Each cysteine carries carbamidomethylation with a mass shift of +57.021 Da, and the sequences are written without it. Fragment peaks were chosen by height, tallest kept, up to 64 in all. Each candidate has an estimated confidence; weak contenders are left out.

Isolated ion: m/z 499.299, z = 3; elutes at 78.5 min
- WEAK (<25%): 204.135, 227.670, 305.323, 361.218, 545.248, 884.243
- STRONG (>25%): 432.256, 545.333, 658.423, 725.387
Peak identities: 361.218 -> y3+ | 432.256 -> y4+ | 545.333 -> y5+ | 658.423 -> y6+ | 725.387 -> b7+
Best match: LAQVSPELLLASVR (highly likely)
Elemental formula: C67H118N18O20; Theoretical neutral mass: 1494.8770 Da; Intensity explained: 71%; Bond coverage: 5 of 13; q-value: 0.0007; From protein: Exportin-T (XPOT, O43592); Taxon: Homo sapiens

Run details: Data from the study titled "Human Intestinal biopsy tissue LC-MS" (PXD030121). Sample: Homo sapiens. Conditions of this sample: material: colon biopsy tissue; clinical group: severe ulcerative colitis; treatment: none (no infliximab history). Protease: trypsin. Recorded with HCD fragmentation (instrument: Orbitrap Exploris 480).